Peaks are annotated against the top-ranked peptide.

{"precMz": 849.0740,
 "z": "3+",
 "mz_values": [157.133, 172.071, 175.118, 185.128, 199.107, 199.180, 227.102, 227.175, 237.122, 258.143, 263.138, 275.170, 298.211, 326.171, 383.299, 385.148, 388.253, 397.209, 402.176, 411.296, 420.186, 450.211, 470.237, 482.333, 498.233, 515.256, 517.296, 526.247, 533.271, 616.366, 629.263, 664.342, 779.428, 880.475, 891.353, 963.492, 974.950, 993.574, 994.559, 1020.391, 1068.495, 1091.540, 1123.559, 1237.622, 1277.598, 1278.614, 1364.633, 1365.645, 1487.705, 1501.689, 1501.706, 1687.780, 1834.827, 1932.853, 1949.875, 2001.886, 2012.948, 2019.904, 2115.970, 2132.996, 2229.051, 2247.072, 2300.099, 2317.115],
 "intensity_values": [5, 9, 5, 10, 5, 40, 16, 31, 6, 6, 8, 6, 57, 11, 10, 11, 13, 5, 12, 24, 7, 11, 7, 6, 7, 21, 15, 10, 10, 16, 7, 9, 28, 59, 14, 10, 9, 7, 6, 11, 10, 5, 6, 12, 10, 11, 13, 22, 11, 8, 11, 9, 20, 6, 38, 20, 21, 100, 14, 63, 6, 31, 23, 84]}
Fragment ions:
mz,ion
275.170,y2 +QK
388.253,y3 +L
517.296,y4 +E
616.366,y5 +V
779.428,y6 +Y
880.475,y7 +T
1237.622,y10 +DEI
1487.705,y12 +CF
1687.780,y14 +AE
2012.948,y17 +PEV
172.071,b2 +GN
420.186,b4 +FT
533.271,b5 +L
258.143,y2-NH3
402.176,b4-H2O
515.256,b5-H2O
326.171,PEV internal
397.209,PEVA internal
526.247,PEVAE internal
629.263,PEVAEC internal
Matches:
1. GNFTLPEVAECFDEITYVELQK	99%
Intensity explained: 26%; Bond coverage: 12 of 21; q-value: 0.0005; From protein: Heterogeneous nuclear ribonucleoprotein U (HNRNPU, Q00839); Neutral mass: 2544.200 Da; Stretches of unproven order: G1-N2, F3-T4, P6-V8, A9-E10, C11-F12, D13-I15, Q21-K22

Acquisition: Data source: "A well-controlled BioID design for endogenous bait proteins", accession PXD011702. Organism of origin: Homo sapiens. Recorded for this sample: strain: HCT116; material: cells; treatment: doxorubicin and biotin; dose: doxorubicin 1 µM; biotin 50 µM; time: 24 h; medium: McCoy's 5A with dialyzed FBS; extract: streptavidin enrichment of biotinylated proteins. The enzyme used for digestion was trypsin. The experiment used Q Exactive as its mass spectrometer. Multiply charged fragments may be listed at their singly charged m/z, since the data were charge-deconvoluted.